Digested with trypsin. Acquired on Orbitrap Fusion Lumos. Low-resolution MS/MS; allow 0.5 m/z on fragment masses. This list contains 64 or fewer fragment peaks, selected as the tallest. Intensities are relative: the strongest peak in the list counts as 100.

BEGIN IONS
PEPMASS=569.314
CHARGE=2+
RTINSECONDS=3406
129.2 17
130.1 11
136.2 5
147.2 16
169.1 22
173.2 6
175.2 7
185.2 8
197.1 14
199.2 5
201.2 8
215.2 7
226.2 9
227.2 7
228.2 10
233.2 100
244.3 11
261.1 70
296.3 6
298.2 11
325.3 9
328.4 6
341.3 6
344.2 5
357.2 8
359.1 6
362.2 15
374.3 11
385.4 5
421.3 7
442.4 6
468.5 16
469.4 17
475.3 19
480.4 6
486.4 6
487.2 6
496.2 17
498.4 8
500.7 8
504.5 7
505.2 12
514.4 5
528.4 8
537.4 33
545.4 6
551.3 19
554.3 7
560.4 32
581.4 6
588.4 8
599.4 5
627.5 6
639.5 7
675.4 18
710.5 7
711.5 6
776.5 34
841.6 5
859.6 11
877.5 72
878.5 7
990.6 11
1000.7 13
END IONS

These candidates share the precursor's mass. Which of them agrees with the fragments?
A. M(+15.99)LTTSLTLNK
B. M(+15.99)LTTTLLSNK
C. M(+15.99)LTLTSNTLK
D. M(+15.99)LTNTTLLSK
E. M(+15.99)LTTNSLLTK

A
Matches among the b and y ions: 11 for A, 8 for B, 9 for C, 7 for D and 8 for E.

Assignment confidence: 0.99
Labelled peaks:
m/z 147.2: y1
m/z 374.3: y3
m/z 475.3: y4
m/z 588.4: y5
m/z 675.4: y6
m/z 776.5: y7
m/z 877.5: y8
m/z 990.6: y9
m/z 362.2: b3
m/z 129.2: y1-H2O
m/z 357.2: y3-NH3
m/z 344.2: b3-H2O
m/z 233.2: a2
m/z 261.1: y2 or b2
m/z 859.6: y8-H2O or b8-H2O
m/z 560.4: precursor-H2O++
m/z 878.5: y8 13C